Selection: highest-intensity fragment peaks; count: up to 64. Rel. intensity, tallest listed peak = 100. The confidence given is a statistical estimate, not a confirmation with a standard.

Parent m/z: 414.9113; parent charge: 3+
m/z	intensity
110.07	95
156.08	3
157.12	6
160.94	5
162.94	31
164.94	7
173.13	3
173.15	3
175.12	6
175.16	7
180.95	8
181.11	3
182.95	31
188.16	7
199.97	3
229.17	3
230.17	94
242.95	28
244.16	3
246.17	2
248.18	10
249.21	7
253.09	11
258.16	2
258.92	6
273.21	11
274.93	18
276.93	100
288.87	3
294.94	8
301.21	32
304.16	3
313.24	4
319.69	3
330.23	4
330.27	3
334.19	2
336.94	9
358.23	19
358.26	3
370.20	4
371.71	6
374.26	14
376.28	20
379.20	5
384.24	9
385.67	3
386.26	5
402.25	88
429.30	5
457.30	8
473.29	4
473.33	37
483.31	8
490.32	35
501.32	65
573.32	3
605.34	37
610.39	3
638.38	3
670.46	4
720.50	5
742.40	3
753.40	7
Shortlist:
1. (+229.16)-ATVHDNK(+229.16) (very high)
PTMs: a TMT 6/10/11-plex tag on the N-terminus and a TMT 6/10/11-plex tag on K7
Mass error: -1.1 ppm
Matched intensity: 60%
Bonds covered: 6 of 6
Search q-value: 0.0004
Observed mass: 1241.712 Da
Peaks accounted for:
ion	m/z
H immonium	110.07
tag ion	230.17
internal-HD	253.09
a1+	273.21
b1+	301.21
b4++	319.69
y1-H2O+	358.26
y4++	371.71
a2+	374.26
y1+	376.28
b2-H2O+	384.24
b2+	402.25
y2-NH3+	473.29
a3+	473.33
b3-H2O+	483.31
y2+	490.32
b3+	501.32
y3+	605.34
a4+	610.39
b4+	638.38
y4+	742.40
b5+	753.40

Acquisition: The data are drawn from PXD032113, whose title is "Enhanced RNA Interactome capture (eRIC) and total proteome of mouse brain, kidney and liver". The origin of the sample is Mus musculus. Digest: trypsin. Instrument | Orbitrap Fusion Lumos.